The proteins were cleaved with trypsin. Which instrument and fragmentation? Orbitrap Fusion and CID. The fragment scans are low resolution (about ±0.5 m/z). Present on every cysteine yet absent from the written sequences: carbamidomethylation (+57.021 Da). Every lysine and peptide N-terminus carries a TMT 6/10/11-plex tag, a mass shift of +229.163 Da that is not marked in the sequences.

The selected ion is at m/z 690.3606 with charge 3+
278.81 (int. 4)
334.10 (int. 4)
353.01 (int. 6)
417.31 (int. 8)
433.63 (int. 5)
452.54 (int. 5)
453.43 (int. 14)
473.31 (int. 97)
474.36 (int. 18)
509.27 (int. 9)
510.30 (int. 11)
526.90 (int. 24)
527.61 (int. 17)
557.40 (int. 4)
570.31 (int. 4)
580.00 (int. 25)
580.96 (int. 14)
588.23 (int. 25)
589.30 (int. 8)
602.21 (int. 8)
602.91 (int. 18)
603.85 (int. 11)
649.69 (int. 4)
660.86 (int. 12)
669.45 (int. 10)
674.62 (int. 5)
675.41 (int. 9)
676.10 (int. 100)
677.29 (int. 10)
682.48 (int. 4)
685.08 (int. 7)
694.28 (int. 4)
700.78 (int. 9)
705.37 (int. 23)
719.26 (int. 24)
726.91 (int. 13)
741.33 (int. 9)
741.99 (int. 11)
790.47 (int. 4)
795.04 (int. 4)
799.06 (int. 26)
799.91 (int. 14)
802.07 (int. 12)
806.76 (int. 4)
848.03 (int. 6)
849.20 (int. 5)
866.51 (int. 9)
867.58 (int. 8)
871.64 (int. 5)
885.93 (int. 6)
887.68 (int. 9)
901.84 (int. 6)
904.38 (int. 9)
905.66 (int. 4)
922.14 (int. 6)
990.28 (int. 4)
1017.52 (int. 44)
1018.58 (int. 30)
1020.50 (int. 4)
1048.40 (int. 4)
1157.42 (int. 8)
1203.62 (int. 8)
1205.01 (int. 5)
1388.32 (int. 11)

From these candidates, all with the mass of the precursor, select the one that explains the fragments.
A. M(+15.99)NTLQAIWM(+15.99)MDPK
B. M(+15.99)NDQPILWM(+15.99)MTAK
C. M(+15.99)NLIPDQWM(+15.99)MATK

The answer is A. Tally of matched b and y ions: 11 for A, 0 for B and 3 for C.

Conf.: secure
Annotation: y5^2 = 433.63, y2 = 473.31, y2 13C = 474.36, b7^2 = 509.27, y6^2 = 526.90, y3-H2O = 570.31, y3 = 588.23, y3 13C = 589.30, b8^2 = 602.21, b9^2 = 676.10, b4 = 705.37, y4 = 719.26, b10^2 = 741.33, b11^2 = 799.06, y5 = 866.51, b6 = 904.38, b7 = 1017.52, b7 13C = 1018.58, b8 = 1203.62